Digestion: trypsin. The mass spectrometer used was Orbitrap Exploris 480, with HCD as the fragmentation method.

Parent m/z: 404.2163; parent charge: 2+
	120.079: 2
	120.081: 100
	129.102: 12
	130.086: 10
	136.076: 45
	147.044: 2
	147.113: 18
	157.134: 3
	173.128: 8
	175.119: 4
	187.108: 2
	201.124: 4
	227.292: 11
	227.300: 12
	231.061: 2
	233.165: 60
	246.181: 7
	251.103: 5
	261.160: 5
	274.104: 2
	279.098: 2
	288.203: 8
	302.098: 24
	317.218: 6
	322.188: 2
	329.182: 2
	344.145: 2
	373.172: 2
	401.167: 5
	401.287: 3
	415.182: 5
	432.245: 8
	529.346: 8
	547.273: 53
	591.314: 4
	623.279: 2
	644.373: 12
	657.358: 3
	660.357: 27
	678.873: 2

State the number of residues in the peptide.
Number of residues: 7.

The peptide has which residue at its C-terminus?
Lysine, i.e. K.

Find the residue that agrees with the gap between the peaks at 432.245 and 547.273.
Difference 115.028, in line with aspartate (D) (residue mass 115.027).

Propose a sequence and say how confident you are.
FIDDAVK
Estimated probability: 0.99

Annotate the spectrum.
imm. F 120.081 | y1-H2O 129.102 | y1-NH3 130.086 | y1 147.113 | int(DD) 231.061 | a2 233.165 | y2 246.181 | b2 261.160 | int(DDA) 302.098 | y3 317.218 | int(IDD) 344.145 | int(DDAV) 401.167 | int(IDDA) 415.182 | y4 432.245 | y5 547.273 | y6 660.357

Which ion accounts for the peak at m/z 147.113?
Ion: y1. m/z: 147.113. Corresponds to the last residue (K), charge 1+.

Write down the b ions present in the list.
b2.

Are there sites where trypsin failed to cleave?
None present.